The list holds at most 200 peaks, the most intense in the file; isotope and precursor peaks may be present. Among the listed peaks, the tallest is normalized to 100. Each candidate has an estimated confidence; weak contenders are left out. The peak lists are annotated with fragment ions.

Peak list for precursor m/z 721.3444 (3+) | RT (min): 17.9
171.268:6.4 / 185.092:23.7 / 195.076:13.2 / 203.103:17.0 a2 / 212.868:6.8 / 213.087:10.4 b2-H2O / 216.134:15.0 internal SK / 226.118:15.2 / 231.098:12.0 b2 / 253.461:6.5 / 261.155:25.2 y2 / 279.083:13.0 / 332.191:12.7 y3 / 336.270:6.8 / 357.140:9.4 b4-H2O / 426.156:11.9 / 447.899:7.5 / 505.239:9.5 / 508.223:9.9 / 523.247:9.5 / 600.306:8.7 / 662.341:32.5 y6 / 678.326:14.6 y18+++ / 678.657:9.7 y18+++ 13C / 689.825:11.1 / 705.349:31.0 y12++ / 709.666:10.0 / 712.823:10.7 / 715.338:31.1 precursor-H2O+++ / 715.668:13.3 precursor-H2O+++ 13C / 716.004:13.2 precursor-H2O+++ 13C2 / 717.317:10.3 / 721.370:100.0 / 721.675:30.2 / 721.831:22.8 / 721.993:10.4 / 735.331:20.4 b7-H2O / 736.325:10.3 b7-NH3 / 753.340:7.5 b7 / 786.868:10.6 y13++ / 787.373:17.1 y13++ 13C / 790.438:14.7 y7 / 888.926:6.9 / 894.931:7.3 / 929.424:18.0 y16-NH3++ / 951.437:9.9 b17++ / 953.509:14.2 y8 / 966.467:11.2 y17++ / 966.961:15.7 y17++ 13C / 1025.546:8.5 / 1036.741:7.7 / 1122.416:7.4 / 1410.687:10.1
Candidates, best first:
- ETGSSKYPNC[+71.0371]AYKTTQANK [probable]
Mods: propionamide on C10 | Calculated mass: 2161.0110 Da | Error: +0.2 ppm | Explained intensity: 50% | Backbone bonds with an ion: 9 of 18 | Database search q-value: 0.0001

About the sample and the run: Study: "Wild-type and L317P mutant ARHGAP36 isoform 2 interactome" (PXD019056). The analysed material came from Mus musculus. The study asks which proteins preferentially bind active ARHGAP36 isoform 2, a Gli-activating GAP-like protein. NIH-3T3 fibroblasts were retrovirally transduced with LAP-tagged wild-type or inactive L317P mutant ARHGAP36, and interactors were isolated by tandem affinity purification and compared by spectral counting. Sample conditions: strain: NIH-3T3; material: fibroblast cells; treatment: retroviral transduction of ARHGAP36-LAP; time: 24 hours after transduction; medium: DMEM with 10% calf serum; extract: LAP tandem affinity purification (anti-GFP and S-protein beads), on-bead digest. The peptides result from digestion with trypsin.